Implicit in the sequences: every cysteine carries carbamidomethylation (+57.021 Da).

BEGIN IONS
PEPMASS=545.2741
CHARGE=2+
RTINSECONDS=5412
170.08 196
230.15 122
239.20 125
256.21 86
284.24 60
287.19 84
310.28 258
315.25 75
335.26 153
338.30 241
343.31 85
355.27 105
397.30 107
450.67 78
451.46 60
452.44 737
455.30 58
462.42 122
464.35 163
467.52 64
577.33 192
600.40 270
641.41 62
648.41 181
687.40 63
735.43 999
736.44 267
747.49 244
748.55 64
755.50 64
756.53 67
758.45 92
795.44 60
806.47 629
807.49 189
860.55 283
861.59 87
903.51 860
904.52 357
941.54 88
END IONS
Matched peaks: {"335.26": "y3 +GMK", "464.35": "y4 +E", "577.33": "y5 +I", "648.41": "y6 +A", "735.43": "y7 +S", "806.47": "y8 +A", "903.51": "y9 +P", "452.44": "y9++", "284.24": "b2 +WP", "355.27": "b3 +A", "755.50": "b7", "795.44": "b8-NH3", "256.21": "a2", "736.44": "y7 iso1", "807.49": "y8 iso1", "904.52": "y9 iso1"}
Peptide matches:
1. WPASAIEGMK	very strong
Monoisotopic mass: 1088.5325 Da; Precursor mass error: +1.1 ppm; Matched intensity: 63%; Bonds covered: 7 of 9; Species: Bdellovibrio bacteriovorus; Observed mass: 1088.534 Da

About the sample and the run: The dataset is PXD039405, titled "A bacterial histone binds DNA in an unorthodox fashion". Recorded for this sample: organism: Bdellovibrio bacteriovorus; material: cells; extract: sucrose gradient top fraction (soluble cytosolic proteins); method: LTQ Orbitrap Velos, CID, 120 min stepped gradient. The proteins underwent trypsin digestion. The data were collected using CID fragmentation. Low-resolution MS/MS; allow 0.5 m/z on fragment masses.